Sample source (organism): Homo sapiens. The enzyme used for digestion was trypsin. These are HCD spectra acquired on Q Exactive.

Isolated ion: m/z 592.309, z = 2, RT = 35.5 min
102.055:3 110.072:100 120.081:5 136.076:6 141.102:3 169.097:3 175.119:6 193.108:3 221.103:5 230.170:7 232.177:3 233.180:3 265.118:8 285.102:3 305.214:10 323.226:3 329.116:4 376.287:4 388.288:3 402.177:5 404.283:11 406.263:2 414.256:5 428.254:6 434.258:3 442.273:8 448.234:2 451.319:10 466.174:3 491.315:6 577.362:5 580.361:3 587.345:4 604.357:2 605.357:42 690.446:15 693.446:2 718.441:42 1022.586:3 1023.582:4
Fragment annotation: 329.116 y2 +M(+15.99)Y, 466.174 y3 +H, 404.283 b1 +(+304.21)-V, 491.315 b2 +S, 605.357 b3 +N, 718.441 b4 +L, 428.254 b5^2+ +H, 265.118 y2-CH4SO, 402.177 y3-CH4SO, 587.345 b3-H2O, 376.287 a1, 577.362 a3, 690.446 a4, 285.102 internal HM(+15.99), 110.072 immonium H, 136.076 immonium Y, 305.214 intact tag
Best hit: (+304.21)-VSNLHM(+15.99)Y
Conf.: 95%
Not ruled out: n/a
Chemical formula: C46[13C]7H83N11[15N]2O15S
Calculated monoisotopic mass: 1182.6028 Da
Explained intensity: 75%
From protein: Translation initiation factor eIF2B subunit epsilon (EIF2B5, Q13144)
Residues: 300-306
Taxon: Homo sapiens
Cleavage: one end was not made by the enzyme